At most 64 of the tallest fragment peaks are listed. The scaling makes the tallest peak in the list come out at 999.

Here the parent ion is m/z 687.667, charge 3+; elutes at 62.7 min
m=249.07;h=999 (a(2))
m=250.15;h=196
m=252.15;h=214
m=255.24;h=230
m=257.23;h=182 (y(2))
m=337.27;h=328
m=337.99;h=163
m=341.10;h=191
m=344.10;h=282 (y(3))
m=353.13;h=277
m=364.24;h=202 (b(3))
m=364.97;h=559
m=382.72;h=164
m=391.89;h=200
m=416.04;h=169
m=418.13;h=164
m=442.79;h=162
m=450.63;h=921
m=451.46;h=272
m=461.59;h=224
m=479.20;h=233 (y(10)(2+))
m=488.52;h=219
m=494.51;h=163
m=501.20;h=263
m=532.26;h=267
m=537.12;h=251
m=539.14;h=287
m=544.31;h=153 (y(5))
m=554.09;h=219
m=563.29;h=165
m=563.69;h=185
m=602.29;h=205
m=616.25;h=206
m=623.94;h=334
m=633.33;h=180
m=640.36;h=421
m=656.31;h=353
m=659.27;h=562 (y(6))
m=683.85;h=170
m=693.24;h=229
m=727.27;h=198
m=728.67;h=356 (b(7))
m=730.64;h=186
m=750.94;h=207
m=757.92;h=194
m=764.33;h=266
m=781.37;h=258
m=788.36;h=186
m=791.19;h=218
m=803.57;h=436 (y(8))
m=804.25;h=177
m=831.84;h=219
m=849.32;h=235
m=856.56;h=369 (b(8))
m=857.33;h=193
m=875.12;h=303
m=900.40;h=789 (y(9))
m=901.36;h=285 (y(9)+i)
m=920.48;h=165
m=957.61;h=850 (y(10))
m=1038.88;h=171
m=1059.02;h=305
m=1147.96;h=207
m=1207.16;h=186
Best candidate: YISPGPIQFTGPGSDSLSHT, probability 0.99
Theoretical neutral mass: 2059.9851 Da; Explained intensity: 31%; Bonds covered: 10 of 19; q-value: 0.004; Peptide ends: one end was not made by the enzyme; Order not shown by the fragments: Y1-S3, P4-I7, F9-T10, G13-S14, S16-L17, H19-T20

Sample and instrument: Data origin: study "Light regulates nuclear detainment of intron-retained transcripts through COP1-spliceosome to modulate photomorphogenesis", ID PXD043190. The sample was obtained from Arabidopsis thaliana. Sample conditions: genotype: DCS6 overexpression (YFP tag); treatment: immunoprecipitation bait DCS6 (YFP tag). The peptides result from digestion with trypsin. MS/MS on Orbitrap Fusion, fragmentation by HCD. Low-resolution MS/MS; allow 0.5 m/z on fragment masses.